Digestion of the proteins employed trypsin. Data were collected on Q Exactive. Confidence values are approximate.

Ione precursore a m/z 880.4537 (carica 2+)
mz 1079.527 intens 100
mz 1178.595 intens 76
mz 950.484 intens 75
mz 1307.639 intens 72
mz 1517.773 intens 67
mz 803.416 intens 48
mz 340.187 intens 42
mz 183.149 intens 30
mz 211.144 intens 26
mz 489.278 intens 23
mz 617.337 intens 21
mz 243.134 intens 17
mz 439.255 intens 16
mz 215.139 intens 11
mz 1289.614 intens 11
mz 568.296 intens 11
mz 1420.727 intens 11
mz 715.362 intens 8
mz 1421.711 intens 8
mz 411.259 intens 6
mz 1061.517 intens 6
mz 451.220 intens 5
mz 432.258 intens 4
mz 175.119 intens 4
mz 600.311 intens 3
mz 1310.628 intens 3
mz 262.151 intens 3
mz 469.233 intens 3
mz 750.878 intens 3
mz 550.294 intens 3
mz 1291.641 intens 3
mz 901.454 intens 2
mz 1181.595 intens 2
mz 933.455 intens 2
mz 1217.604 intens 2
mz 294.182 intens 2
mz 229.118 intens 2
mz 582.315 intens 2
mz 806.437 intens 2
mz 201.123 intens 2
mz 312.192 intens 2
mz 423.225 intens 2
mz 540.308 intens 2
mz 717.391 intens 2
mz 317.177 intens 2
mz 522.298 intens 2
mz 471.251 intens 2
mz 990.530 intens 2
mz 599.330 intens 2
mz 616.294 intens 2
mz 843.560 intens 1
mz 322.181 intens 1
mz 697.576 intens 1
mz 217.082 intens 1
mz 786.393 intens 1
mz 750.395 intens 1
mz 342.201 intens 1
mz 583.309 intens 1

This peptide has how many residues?
The peptide is 15 residues long.

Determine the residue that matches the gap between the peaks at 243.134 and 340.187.
It works out to 97.053, which fits proline (P) (residue mass 97.053).

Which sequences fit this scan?
IEPLEVEFWQGGLSR, probability 0.99

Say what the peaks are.
y1 175.119; int(PL-28) 183.149; int(LS) 201.123; int(PL) 211.144; a2 215.139; int(EV) 229.118; b2 243.134; y2 262.151; a3 312.192; b3 340.187; int(LEV) 342.201; y4 432.258; int(PLEV) 439.255; int(EPLE) 469.233; y5 489.278; int(PLEVE) 568.296; b5 582.315; y6-18 599.330; y6-17 600.311; y6 617.337; int(PLEVEF) 715.362; y13-17^2 750.878; y7-17 786.393; y7 803.416; y8-17 933.455; y8 950.484; y9-18 1061.517; y9 1079.527; y10 1178.595; y11 1307.639; y12 1420.727; y13 1517.773

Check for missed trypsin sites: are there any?
No site was missed.

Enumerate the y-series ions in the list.
y1, y2, y4, y5, y6, y7, y8, y9, y10, y11, y12 and y13.

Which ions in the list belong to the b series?
b2, b3 and b5.

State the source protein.
pyridoxal 5'-phosphate synthase (PDX3, A0A1D8PSU2), residues 231 to 245.